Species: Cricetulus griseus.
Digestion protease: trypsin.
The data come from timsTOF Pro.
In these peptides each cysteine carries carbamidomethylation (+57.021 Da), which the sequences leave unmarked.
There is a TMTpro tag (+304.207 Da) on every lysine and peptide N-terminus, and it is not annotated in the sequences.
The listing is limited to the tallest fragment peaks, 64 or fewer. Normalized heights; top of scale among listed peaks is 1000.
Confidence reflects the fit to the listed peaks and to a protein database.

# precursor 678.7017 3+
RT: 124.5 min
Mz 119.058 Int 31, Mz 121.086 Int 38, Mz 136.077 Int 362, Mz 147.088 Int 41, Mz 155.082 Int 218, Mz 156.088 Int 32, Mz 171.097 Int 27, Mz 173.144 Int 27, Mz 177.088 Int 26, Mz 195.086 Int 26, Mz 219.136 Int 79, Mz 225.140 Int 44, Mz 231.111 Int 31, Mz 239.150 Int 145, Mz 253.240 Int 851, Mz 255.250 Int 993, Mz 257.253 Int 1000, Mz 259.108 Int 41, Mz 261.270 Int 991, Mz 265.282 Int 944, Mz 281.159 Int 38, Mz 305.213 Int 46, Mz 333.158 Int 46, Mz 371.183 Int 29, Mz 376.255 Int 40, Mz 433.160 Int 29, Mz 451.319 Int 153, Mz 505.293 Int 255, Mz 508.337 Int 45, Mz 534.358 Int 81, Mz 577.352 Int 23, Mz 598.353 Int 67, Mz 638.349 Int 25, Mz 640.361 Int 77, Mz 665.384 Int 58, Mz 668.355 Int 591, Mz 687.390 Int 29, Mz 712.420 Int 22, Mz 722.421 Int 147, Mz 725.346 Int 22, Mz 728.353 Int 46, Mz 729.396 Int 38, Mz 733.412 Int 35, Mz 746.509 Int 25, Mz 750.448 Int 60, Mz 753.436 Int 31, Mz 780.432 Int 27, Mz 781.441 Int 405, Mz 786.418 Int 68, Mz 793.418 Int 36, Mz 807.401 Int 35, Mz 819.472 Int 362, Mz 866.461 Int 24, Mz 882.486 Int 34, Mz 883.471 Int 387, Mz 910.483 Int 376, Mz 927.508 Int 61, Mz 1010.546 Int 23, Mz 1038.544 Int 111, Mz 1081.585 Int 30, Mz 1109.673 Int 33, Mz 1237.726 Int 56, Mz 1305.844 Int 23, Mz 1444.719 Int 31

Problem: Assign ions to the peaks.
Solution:
136.077 imm Y
305.213 tag ion
376.255 b1
433.160 int PGMM(ox)
451.319 y1
505.293 b2
534.358 y2-64
598.353 y2
640.361 a3
668.355 b3
722.421 y4-64
729.396 y3
781.441 b4
786.418 y4
819.472 y5-64
882.486 a5
883.471 y5
910.483 b5
1010.546 a6
1038.544 b6

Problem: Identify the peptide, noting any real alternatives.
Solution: AEYLEQLPGMM(ox)K, probable

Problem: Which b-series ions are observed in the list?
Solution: b1, b2, b3, b4, b5 and b6.

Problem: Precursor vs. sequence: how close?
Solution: That is an error of +0.5 ppm, since the calculated m/z is 678.7014.